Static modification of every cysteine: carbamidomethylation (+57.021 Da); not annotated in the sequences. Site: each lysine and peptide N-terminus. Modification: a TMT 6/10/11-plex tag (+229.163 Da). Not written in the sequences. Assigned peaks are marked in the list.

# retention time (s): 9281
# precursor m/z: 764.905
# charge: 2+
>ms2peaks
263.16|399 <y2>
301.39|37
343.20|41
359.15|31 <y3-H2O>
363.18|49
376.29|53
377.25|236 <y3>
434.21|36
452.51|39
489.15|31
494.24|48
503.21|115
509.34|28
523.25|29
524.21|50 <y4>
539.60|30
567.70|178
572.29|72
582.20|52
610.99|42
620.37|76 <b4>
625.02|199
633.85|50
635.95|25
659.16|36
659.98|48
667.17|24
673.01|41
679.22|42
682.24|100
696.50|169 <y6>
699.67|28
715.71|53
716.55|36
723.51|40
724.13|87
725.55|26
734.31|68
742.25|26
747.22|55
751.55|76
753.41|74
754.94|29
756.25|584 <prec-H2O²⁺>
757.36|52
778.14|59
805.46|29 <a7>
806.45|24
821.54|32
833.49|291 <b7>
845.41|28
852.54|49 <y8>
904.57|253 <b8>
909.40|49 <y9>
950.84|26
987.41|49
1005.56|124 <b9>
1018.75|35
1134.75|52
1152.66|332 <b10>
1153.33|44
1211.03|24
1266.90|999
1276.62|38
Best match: ATAFGGVATFNPF, probability 99%
Modifications: only the fixed ones; Chemical formula: C70[13C]4H106N15[15N]O19; Calculated mass: 1527.7925 Da; Explained intensity: 43%; Backbone bonds with an ion: 7 of 12; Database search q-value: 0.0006; Source protein: CN hydrolase domain-containing protein (PAPYR_8887, A0ABQ8U9Q8); Protein positions: 522-534; Species: Paratrimastix pyriformis; Measured neutral mass: 1527.795 Da

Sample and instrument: Species sampled: Paratrimastix pyriformis. Experimental condition: material: cells; tmt channels: differential centrifugation subcellular fractions (LOPIT). The proteins underwent trypsin digestion. The instrument in this experiment was Orbitrap Fusion; ions were fragmented by CID. The fragment scans are low resolution (about ±0.5 m/z).